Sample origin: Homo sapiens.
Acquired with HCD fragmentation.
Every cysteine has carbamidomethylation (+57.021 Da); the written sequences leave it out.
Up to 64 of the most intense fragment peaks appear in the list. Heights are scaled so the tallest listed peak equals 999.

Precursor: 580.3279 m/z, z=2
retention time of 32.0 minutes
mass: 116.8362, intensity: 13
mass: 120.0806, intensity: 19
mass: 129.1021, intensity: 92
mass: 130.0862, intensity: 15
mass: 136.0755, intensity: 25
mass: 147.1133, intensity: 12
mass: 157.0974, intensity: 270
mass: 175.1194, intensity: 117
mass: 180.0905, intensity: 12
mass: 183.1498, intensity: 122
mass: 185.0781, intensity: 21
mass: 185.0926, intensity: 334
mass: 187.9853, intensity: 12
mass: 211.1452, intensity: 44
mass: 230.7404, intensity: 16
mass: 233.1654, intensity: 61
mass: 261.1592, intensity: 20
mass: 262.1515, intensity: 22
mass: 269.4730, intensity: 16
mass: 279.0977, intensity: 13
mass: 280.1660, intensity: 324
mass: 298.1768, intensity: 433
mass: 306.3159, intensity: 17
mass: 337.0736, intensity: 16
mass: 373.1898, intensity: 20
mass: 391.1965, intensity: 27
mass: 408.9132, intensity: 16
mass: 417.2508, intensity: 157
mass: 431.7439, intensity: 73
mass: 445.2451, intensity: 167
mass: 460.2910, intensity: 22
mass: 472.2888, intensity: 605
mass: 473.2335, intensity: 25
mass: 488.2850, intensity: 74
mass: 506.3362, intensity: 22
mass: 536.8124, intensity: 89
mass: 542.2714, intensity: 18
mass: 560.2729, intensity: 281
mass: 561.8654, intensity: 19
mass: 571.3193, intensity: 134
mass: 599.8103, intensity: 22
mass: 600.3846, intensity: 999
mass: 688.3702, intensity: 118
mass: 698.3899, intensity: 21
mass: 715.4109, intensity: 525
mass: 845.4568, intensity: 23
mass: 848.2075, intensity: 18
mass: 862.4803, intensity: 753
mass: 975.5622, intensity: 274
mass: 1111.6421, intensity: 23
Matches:
1) SPIFDKPLSR | 99%
Molecular formula: C53H86N14O15 | Error: +1.3 ppm | Share of listed intensity explained: 93% | Bond coverage: 8 of 9 | Neutral mass: 1158.641 Da | Stretches of unproven order: P7-L8
Assignments: 120.0806 -> immonium F, 157.0974 -> a2, 175.1194 -> y1, 183.1498 -> internal PI-CO, 185.0926 -> b2, 211.1452 -> internal PI, 233.1654 -> internal IF-CO, 261.1592 -> internal IF, 262.1515 -> y2, 280.1660 -> b3-H2O, 298.1768 -> b3, 391.1965 -> internal FDK, 417.2508 -> a4, 431.7439 -> y7^2, 445.2451 -> b4, 472.2888 -> y4, 488.2850 -> y8^2, 536.8124 -> y9^2, 560.2729 -> b5, 571.3193 -> precursor-H2O^2, 600.3846 -> y5, 688.3702 -> b6, 698.3899 -> y6-NH3, 715.4109 -> y6, 845.4568 -> y7-NH3, 862.4803 -> y7, 975.5622 -> y8